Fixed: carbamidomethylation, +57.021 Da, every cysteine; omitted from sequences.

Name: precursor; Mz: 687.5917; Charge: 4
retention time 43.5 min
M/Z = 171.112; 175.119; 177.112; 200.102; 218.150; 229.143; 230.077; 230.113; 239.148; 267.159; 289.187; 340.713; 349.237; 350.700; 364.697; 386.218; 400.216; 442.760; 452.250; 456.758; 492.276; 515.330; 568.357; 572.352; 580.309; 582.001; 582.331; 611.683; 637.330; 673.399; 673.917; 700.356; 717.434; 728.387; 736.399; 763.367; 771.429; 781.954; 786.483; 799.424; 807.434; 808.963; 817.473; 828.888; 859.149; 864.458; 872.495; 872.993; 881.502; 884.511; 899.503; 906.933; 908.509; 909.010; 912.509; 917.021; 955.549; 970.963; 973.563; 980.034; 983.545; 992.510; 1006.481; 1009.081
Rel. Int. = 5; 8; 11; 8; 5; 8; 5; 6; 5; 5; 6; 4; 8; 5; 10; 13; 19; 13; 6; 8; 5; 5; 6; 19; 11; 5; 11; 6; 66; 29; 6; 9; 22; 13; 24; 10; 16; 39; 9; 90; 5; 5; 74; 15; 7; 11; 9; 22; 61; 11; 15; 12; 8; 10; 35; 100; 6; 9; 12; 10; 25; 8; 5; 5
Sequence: NDTAEERKAFSYLMVGAGAVGGAYAAK (99%)
PTMs: none; Calculated monoisotopic mass: 2746.3385 Da; Precursor error: -0.3 ppm; Share of listed intensity explained: 19%; Bonds covered: 13 of 26; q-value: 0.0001; Neutral mass: 2746.338 Da
Peak labels:
218.150 y2
230.077 b2
289.187 y3
452.250 y4
580.309 y6
637.330 y7
736.399 y8
763.367 b13^2+
807.434 y9
828.888 b14^2+
864.458 y10
906.933 b16^2+
970.963 b18^2+
992.510 y12
1006.481 b19^2+

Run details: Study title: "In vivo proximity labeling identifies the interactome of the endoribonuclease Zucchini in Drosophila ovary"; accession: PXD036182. The sample analysed here came from Drosophila melanogaster. Protein digestion was performed with trypsin. Acquisition details: instrument Orbitrap Eclipse, fragmentation HCD.